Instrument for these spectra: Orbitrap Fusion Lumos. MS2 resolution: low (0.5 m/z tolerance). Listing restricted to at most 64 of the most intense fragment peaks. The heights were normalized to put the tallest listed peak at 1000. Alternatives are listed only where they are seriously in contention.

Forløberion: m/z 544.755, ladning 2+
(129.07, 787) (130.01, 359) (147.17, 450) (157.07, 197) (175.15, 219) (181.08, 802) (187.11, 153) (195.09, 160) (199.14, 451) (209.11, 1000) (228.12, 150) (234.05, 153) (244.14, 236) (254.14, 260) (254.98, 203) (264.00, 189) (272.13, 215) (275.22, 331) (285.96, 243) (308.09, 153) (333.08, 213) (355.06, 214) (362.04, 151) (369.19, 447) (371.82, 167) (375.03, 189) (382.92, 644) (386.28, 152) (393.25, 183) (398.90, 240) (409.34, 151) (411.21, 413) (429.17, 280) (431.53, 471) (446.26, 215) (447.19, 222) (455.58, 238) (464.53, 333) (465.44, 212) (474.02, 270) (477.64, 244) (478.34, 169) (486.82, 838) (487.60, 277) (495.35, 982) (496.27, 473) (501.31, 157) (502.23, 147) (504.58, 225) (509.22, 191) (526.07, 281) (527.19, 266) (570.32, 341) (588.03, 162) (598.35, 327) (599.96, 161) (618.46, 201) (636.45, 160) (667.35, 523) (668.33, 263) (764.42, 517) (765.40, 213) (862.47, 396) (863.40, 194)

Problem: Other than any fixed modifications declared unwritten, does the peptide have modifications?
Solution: Yes (phosphorylation on S5).

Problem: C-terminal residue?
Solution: Lysine (K).

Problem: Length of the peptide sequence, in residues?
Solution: Its length is 9 residues.

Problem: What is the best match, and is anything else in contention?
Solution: {"EPPPS[Phospho]PEKK": "very strong, 99%"}

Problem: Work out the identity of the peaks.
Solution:
209.11	b2-H2O
495.35	p-H3PO4++
129.07	y1-H2O
667.35	y6-H3PO4 or b6-H2O
764.42	y7-H3PO4
431.53	y8-H3PO4++ or y7++
199.14	a2
147.17	y1
862.47	y7
570.32	y5-H3PO4
275.22	y2
863.40	y7 iso1
501.31	y4
386.28	y3-H2O